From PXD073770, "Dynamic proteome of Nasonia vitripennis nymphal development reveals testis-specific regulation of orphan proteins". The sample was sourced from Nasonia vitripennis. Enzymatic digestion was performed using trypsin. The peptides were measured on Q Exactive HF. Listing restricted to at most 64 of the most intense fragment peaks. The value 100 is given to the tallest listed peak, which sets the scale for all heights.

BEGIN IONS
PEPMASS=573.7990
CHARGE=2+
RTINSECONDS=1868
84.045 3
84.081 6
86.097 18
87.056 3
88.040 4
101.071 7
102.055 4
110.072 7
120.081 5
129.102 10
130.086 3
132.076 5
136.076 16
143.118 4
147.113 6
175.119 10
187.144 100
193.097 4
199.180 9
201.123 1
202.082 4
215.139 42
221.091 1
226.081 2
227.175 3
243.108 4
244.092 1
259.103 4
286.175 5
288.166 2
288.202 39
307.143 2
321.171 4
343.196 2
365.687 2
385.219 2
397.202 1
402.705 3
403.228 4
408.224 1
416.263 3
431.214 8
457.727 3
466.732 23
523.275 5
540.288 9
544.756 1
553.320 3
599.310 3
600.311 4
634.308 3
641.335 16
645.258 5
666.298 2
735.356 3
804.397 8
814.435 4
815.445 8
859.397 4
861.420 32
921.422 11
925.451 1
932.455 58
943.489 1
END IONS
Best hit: TLAGYTHDLR
How sure: 99%
Could also be: none found
Modifications: none | Formula: C50H79N15O16 | Theoretical neutral mass: 1145.5829 Da | Backbone bonds with an ion: 9 of 9 | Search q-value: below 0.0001 | Protein: Ferritin (100122197, A0A7M7R1Q0) | Species: Nasonia vitripennis | Observed mass: 1145.583 Da
Explained peaks: 175.119 is y1; 288.202 is y2; 403.228 is y3; 540.288 is y4; 641.335 is y5; 321.171 is y5(2+); 804.397 is y6; 402.705 is y6(2+); 861.420 is y7; 431.214 is y7(2+); 932.455 is y8; 466.732 is y8(2+); 523.275 is y9(2+); 215.139 is b2; 286.175 is b3; 343.196 is b4; 859.397 is b8; 385.219 is y3-H2O; 457.727 is y8-H2O(2+); 187.144 is a2; 193.097 is int GY-CO; 221.091 is int GY; 86.097 is Imm-L/I; 88.040 is Imm-D; 110.072 is Imm-H; 136.076 is Imm-Y